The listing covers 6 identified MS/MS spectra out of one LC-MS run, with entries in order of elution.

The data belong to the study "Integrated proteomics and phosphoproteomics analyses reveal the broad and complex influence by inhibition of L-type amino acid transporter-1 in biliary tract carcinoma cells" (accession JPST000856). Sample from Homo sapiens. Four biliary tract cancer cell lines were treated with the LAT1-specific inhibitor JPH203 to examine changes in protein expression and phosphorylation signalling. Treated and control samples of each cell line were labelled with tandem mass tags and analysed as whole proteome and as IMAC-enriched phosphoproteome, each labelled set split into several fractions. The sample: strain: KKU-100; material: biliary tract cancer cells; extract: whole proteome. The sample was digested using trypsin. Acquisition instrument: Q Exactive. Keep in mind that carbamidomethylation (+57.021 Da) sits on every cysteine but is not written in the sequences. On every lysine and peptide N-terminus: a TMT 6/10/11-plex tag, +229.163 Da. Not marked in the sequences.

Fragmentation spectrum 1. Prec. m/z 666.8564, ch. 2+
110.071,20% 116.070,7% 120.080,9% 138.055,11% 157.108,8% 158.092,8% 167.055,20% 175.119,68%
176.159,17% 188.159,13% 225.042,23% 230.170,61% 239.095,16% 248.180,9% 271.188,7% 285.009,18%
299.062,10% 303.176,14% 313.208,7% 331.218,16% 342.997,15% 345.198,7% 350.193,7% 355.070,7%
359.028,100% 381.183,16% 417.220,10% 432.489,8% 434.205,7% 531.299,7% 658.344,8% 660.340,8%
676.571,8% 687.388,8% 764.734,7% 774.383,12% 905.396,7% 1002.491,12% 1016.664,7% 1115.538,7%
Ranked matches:
1. TAEENLDRR 0.99
Theoretical neutral mass: 1331.6996 Da
Share of listed intensity explained: 34%
Bond coverage: 6 of 8
Ion assignments: 175.12 = y1 +R; 331.22 = b1 +T; 531.30 = b3 +AE; 660.34 = b4 +E; 774.38 = b5 +N; 1002.49 = b7 +LD; 157.11 = y1-18; 158.09 = y1-17; 313.21 = y2-18; 658.34 = parent-17^2+; 230.17 = cleaved tag

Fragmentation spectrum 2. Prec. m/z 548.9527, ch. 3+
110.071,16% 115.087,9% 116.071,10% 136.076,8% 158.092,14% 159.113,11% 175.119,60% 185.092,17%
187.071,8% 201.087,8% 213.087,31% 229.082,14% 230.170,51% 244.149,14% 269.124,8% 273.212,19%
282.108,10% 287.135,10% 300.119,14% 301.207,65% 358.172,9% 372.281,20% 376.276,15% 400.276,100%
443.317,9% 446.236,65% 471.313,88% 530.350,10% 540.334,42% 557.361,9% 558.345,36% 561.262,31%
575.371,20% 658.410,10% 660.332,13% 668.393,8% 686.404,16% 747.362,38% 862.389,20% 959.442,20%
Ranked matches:
1. AVASQPDSVDAAER 0.99
Theoretical neutral mass: 1643.8318 Da
Share of listed intensity explained: 86%
Bond coverage: 11 of 13
Ion assignments: 175.12 = y1 +R; 446.24 = y4 +AAE; 561.26 = y5 +D; 660.33 = y6 +V; 747.36 = y7 +S; 862.39 = y8 +D; 959.44 = y9 +P; 301.21 = b1 +A; 400.28 = b2 +V; 471.31 = b3 +A; 558.35 = b4 +S; 686.40 = b5 +Q; 158.09 = y1-17; 287.14 = y2-17; 358.17 = y3-17; 540.33 = b4-18; 668.39 = b5-18; 273.21 = a1; 372.28 = a2; 443.32 = a3; 530.35 = a4; 658.41 = a5; 185.09 = PD-28 internal; 187.07 = DA internal; 201.09 = AE internal; 213.09 = PD internal; 282.11 = PDS-18 internal; 300.12 = PDS internal; 230.17 = cleaved tag

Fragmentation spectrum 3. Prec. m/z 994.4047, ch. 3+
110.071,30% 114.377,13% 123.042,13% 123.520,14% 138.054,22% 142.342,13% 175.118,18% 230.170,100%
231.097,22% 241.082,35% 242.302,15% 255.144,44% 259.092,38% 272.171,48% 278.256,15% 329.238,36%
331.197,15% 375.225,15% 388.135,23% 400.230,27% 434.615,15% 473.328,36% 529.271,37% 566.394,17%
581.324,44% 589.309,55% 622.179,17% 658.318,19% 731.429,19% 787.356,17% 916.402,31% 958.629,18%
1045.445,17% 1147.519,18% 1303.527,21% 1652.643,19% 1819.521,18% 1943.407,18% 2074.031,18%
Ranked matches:
1. VHDRS(+79.97)EEEEEEEEEEEEEQPR 0.99
Theoretical neutral mass: 2980.1934 Da
Share of listed intensity explained: 51%
Bond coverage: 11 of 20
Ion assignments: 175.12 = y1 +R; 272.17 = y2 +P; 400.23 = y3 +Q; 529.27 = y4 +E; 658.32 = y5 +E; 787.36 = y6 +E; 916.40 = y7 +E; 1045.45 = y8 +E; 1303.53 = y10 +EE; 329.24 = b1 +V; 581.32 = b3 +HD; 255.14 = y2-17; 388.14 = EEE internal; 110.07 = immonium H; 230.17 = cleaved tag

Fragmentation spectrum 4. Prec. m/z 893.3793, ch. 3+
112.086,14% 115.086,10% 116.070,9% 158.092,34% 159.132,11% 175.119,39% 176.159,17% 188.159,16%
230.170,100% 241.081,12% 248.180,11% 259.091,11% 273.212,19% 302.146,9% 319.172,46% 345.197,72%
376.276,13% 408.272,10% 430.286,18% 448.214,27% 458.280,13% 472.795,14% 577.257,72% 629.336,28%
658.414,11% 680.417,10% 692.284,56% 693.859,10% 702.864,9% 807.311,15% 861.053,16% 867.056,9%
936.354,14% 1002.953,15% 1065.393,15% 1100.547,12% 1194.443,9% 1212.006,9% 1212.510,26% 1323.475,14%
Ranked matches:
1. DIKEES(+79.97)DEEEEDDEESGR 0.99
Theoretical neutral mass: 2677.1169 Da
Share of listed intensity explained: 74%
Bond coverage: 14 of 17
Ion assignments: 175.12 = y1 +R; 319.17 = y3 +SG; 448.21 = y4 +E; 577.26 = y5 +E; 692.28 = y6 +D; 807.31 = y7 +D; 936.35 = y8 +E; 1065.39 = y9 +E; 1194.44 = y10 +E; 1323.48 = y11 +E; 345.20 = b1 +D; 458.28 = b2 +I; 408.27 = b3^2+ +K; 472.80 = b4^2+ +E; 158.09 = y1-17; 302.15 = y3-17; 629.34 = b7-98^2+; 693.86 = b8-98^2+; 430.29 = a2; 241.08 = EE-18 internal; 259.09 = EE internal; 112.09 = immonium R-17; 230.17 = cleaved tag

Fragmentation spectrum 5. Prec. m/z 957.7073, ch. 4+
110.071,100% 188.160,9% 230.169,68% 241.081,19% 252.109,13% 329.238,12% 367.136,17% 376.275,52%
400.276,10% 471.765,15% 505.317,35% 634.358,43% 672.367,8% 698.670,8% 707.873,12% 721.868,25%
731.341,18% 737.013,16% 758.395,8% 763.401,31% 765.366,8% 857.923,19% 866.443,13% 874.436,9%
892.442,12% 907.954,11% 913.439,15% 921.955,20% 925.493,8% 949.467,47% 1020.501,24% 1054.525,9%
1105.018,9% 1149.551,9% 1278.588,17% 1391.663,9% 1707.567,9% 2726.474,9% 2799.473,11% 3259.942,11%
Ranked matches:
1. VAQREEELEETGNQHNDVEIEEAGEEEEK 0.99
Theoretical neutral mass: 3826.8023 Da
Share of listed intensity explained: 82%
Bond coverage: 18 of 28
Ion assignments: 376.28 = y1 +K; 505.32 = y2 +E; 634.36 = y3 +E; 763.40 = y4 +E; 892.44 = y5 +E; 949.47 = y6 +G; 1020.50 = y7 +A; 1149.55 = y8 +E; 1278.59 = y9 +E; 1391.66 = y10 +I; 329.24 = b1 +V; 400.28 = b2 +A; 471.77 = b6^2+; 721.87 = b10^2+; 857.92 = b13^2+ +TGN; 921.96 = b14^2+ +Q; 698.67 = b16^3+ +HN; 1105.02 = b17^2+ +D; 737.01 = b17^3+; 874.44 = y5-18; 925.49 = b6-17; 1054.53 = b7-17; 913.44 = b14-17^2+; 252.11 = HN internal; 367.14 = HND internal; 110.07 = immonium H; 230.17 = cleaved tag

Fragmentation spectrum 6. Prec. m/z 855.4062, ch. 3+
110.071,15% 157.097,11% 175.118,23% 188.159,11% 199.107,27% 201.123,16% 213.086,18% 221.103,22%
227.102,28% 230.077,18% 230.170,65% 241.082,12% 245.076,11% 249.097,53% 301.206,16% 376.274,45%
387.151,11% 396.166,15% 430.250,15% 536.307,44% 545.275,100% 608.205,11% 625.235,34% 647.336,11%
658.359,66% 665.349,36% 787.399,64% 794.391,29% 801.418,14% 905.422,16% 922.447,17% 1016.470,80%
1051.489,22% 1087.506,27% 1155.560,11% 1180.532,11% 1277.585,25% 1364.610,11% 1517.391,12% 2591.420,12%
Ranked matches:
1. AEDIENDALSPEEQEECK 0.99
Theoretical neutral mass: 2563.2001 Da
Share of listed intensity explained: 75%
Bond coverage: 16 of 17
Ion assignments: 376.27 = y1 +K; 536.31 = y2 +C; 665.35 = y3 +E; 794.39 = y4 +E; 922.45 = y5 +Q; 1051.49 = y6 +E; 1180.53 = y7 +E; 1277.59 = y8 +P; 1364.61 = y9 +S; 301.21 = b1 +A; 430.25 = b2 +E; 545.28 = b3 +D; 658.36 = b4 +I; 787.40 = b5 +E; 1016.47 = b7 +ND; 1087.51 = b8 +A; 647.34 = y3-18; 905.42 = y5-17; 199.11 = PE-28 internal; 201.12 = LS internal; 227.10 = PE internal; 230.08 = ND internal; 245.08 = ED internal; 387.15 = EEQ internal; 230.17 = cleaved tag